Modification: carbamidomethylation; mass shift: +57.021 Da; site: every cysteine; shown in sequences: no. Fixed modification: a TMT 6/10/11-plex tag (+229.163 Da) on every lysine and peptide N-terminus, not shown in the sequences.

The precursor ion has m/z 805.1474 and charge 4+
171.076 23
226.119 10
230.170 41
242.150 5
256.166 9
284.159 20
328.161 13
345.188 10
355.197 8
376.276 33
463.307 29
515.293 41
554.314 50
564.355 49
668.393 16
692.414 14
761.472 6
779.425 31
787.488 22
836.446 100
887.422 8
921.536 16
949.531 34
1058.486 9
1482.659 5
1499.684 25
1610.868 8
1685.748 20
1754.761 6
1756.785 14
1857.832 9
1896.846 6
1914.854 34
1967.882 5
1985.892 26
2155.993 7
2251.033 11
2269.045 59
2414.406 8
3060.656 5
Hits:
* GPP[+15.9949]GPQGLP[+15.9949]GLAGTAGEP[+15.9949]GRDGNP[+15.9949]GSDGLP[+15.9949]GR 35%
* anything else 65%
Peaks accounted for: 171.076 (internal P[+15.9949]G); 226.119 (internal PQ); 230.170 (whole tag); 242.150 (internal GLA); 284.159 (internal GLP[+15.9949]); 328.161 (y3-NH3); 345.188 (y3); 355.197 (internal P[+15.9949]GLA); 515.293 (y5); 554.314 (b4); 779.425 (b6); 836.446 (b7); 887.422 (y9); 921.536 (a8); 949.531 (b8); 1058.486 (y11); 1482.659 (y15-NH3); 1499.684 (y15); 1685.748 (y17); 1756.785 (y18); 1857.832 (y19); 1896.846 (y20-H2O); 1914.854 (y20); 1967.882 (y21-H2O); 1985.892 (y21); 2155.993 (y23); 2251.033 (y24-H2O); 2269.045 (y24)

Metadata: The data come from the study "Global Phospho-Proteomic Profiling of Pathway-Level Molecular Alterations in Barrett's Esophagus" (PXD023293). Sample source (organism): Homo sapiens. Sample details: material: esophageal biopsy; multiplexed: Barrett's esophagus, paired adjacent normal and non-Barrett's control biopsies. enzyme=trypsin. What were the spectra measured on? Q Exactive HF-X. The peak lists were processed by MaxQuant, which moves fragments of known charge to their 1+ m/z.